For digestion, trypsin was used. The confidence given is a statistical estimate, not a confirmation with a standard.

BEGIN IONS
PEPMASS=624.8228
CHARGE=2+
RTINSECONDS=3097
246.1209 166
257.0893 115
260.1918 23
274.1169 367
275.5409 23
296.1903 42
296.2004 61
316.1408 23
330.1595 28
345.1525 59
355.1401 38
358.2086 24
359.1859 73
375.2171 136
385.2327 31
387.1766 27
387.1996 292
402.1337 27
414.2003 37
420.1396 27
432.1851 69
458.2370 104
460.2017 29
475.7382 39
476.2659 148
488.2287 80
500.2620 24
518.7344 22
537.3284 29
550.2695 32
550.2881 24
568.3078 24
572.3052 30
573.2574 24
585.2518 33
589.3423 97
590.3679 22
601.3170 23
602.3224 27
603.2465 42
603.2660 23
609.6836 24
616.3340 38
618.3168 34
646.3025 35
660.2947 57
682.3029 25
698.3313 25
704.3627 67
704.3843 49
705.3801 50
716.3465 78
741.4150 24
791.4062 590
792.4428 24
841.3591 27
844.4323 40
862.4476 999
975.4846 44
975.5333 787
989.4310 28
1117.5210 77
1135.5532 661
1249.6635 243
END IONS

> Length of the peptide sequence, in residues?
Residue count: 11.

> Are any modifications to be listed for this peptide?
Yes. On the peptide: carbamidomethylation on C2.

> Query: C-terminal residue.
Lysine (K)

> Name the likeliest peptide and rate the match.
LC[Carbamidomethyl]LASDITDLK
Est. probability: 99%

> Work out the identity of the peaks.
a2 at 246.1209, y2 at 260.1918, b2 at 274.1169, int DIT at 330.1595, int C[Carbamidomethyl]LA at 345.1525, y3 at 375.2171, b3 at 387.1996, int C[Carbamidomethyl]LAS at 432.1851, b4 at 458.2370, y4 at 476.2659, y5 at 589.3423, b6 at 660.2947, y6 at 704.3843, y7 at 791.4062, y8-H2O at 844.4323, y8 at 862.4476, y9 at 975.5333, b9 at 989.4310, y10-H2O at 1117.5210, y10 at 1135.5532

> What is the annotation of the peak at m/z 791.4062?
The ion observed at m/z 791.4062 is y7. It represents the last 7 residues (SDITDLK), charge 1+.

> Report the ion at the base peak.
For m/z 862.4476, the assignment is y8: the last 8 residues (ASDITDLK), charge 1+.

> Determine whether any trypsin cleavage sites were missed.
No site was missed.